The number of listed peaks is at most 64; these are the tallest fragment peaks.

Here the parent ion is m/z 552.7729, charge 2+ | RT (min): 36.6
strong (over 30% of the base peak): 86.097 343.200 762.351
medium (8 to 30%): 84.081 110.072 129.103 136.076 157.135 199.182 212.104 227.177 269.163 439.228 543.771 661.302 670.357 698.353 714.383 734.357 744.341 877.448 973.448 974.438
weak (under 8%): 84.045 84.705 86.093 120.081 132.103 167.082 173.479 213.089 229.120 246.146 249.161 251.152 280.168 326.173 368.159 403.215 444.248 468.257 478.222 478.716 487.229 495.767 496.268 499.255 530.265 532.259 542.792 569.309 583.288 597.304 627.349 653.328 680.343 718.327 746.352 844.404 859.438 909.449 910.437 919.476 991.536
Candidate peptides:
- RVM(ox)EETPNI: high
Modified residues: oxidation on M3; Formula: C45H77N13O17S; Calculated mass: 1103.5281 Da; Precursor error: +2.8 ppm; Share of listed intensity explained: 55%; Cleavages seen: 6 of 8; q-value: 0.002; From protein: Rab11 family-interacting protein 1 (RAB11FIP1, Q6WKZ4); Protein positions: 1261-1269; Precursor neutral mass: 1103.531 Da; Residues whose order the peaks leave open: R1-M3
Fragment annotation: 84.045 imm. E-H2O; 86.097 imm. L/I; 132.103 y1; 212.104 internal-PN; 229.120 y2-NH3; 246.146 y2; 326.173 y3-NH3; 343.200 y3; 403.215 b3; 444.248 y4; 468.257 b4-CH4SO; 478.222 b8-H2O 2+; 478.716 b8-NH3 2+; 487.229 b8 2+; 532.259 b4; 543.771 precursor-H2O 2+; 597.304 b5-CH4SO; 661.302 b5; 698.353 b6-CH4SO; 734.357 a6; 744.341 b6-H2O; 762.351 b6; 909.449 b8-CH4SO; 973.448 b8
Looks chimeric with: ILYSKTEHL/2 at m/z 552.31, with 227.177 b2; 269.163 y2; 499.255 y4; 627.349 y5; 714.383 y6; 877.448 y7

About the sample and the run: The sample was prepared from Homo sapiens. Conditions of this sample: run type: fraction series; strain: SK-N-MC expressing HLA-A*02:01; material: cells; health: Ewing sarcoma; treatment: interferon gamma; dose: 100 IU/mL; time: 24 h; extract: HLA class I peptides (bb7.2 immunoprecipitation); fraction: 5. No protease digestion was performed before the peptides were measured. Note that the data were acquired on Orbitrap Fusion with HCD fragmentation.